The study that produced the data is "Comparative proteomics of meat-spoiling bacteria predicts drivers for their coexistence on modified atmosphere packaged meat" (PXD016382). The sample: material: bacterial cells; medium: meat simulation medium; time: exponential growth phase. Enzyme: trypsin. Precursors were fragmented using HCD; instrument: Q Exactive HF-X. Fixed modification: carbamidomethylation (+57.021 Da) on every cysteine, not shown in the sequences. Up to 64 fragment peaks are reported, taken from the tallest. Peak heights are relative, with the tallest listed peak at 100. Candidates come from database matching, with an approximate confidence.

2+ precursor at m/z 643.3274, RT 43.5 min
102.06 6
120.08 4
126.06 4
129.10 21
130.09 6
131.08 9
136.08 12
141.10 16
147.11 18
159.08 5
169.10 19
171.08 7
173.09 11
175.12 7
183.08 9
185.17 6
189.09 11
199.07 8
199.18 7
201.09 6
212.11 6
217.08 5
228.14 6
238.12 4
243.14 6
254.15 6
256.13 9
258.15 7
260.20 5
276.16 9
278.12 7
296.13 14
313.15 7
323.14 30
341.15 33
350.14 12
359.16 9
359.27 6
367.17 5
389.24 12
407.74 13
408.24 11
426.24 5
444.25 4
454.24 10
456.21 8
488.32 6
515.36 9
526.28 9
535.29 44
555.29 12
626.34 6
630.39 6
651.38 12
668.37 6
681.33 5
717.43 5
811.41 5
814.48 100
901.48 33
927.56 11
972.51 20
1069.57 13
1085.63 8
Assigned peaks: 102.06 -> a1; 129.10 -> y1-H2O; 130.09 -> y1-NH3; 136.08 -> immonium Y; 147.11 -> y1; 189.09 -> a2; 199.07 -> b2-H2O; 217.08 -> b2; 238.12 -> int SPA-H2O; 256.13 -> int SPA; 258.15 -> y2-H2O; 276.16 -> y2; 296.13 -> b3-H2O; 367.17 -> b4-H2O; 389.24 -> y3; 488.32 -> y4; 526.28 -> y9-H2O(2+); 535.29 -> y9(2+); 651.38 -> y5; 681.33 -> int PASYYV; 901.48 -> y7; 972.51 -> y8; 1069.57 -> y9
Hits:
* ESPASYYVLEK (prob. 99%)
PTMs: none | Chemical formula: C59H88N12O20 | Calculated monoisotopic mass: 1284.6238 Da | Error: +12.8 ppm | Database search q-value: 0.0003 | Protein's organism: Carnobacterium maltaromaticum | Residues the ladder does not order: E1-S2, S5-Y6